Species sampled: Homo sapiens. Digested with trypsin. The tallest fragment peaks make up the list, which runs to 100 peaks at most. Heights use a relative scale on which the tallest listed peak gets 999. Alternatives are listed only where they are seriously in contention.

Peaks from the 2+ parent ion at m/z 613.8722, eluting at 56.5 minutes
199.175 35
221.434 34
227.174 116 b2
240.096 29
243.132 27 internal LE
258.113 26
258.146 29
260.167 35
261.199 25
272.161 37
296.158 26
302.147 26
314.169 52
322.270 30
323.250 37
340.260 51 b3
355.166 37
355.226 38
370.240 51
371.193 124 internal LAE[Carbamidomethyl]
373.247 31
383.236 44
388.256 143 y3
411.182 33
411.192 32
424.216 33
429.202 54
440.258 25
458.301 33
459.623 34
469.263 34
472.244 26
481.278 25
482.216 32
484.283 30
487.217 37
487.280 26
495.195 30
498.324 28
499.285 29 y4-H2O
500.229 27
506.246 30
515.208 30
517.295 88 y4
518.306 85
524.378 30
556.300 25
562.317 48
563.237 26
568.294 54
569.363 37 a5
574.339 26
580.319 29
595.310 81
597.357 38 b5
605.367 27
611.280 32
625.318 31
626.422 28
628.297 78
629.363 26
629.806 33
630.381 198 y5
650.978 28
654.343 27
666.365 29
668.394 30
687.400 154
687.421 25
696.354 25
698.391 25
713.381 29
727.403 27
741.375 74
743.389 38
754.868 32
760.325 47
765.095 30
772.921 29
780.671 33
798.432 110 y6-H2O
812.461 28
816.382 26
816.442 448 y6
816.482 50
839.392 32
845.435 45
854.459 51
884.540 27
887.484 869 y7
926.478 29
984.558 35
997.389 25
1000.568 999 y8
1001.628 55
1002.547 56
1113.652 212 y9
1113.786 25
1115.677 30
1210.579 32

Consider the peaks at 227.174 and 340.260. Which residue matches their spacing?
Gap 113.086: leucine or isoleucine (L/I), residue mass 113.084.

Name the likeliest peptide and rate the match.
ILLAE[Carbamidomethyl]LEQLK (90%)

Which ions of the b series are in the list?
b2, b3 and b5.

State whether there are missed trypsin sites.
Missed cleavages: none.